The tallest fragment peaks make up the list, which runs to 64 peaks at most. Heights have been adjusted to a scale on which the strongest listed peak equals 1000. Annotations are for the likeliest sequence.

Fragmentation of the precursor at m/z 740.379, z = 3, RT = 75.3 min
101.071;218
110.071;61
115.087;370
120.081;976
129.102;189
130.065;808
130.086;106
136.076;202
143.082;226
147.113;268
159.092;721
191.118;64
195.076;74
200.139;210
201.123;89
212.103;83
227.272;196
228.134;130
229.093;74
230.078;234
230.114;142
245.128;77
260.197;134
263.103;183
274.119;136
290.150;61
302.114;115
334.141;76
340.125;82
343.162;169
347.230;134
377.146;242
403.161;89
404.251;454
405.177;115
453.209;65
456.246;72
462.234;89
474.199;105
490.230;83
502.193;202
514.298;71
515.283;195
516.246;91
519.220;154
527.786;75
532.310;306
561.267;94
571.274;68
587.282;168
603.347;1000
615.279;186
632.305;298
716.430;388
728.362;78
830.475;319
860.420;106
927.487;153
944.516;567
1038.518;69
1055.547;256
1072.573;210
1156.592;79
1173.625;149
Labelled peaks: imm(Q) (101.071); a_2 (115.087); imm(F) (120.081); y_1-18 (129.102); y_1-17 (130.086); b_2 (143.082); y_1 (147.113); imm(W) (159.092); internal NI-28 (200.139); internal SL (201.123); internal TQ-18 (212.103); internal NI (228.134); internal NN (229.093); internal DN (230.078); internal TQ (230.114); y_2 (260.197); internal FD (263.103); internal DW-28 (274.119); b_3 (290.150); internal DW (302.114); internal AFD (334.141); internal DNI (343.162); y_3 (347.230); internal FDN (377.146); internal DWT (403.161); y_4 (404.251); b_4 (405.177); internal DNIL (456.246); internal FDNI (490.230); b_5-17 (502.193); y_5-18 (514.298); y_5-17 (515.283); internal LDWT (516.246); b_5 (519.220); y_10-18(2+) (527.786); y_5 (532.310); y_6 (603.347); b_6-17 (615.279); b_6 (632.305); y_7 (716.430); b_7-17 (728.362); y_8 (830.475); b_8 (860.420); y_9-17 (927.487); y_9 (944.516); y_10-17 (1055.547); y_10 (1072.573); y_11-17 (1156.592); y_11 (1173.625)
Leading candidate: AAFDNILDWTQNNLAQGSLK
Est. probability: 99%
Competing matches: none in contention
Mods: none; Formula: C98H151N27O32; Theoretical neutral mass: 2218.1018 Da; Measured neutral mass: 2218.115 Da; Residues the ladder does not order: L7-D8

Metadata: Enzyme: trypsin. Fragmented by HCD.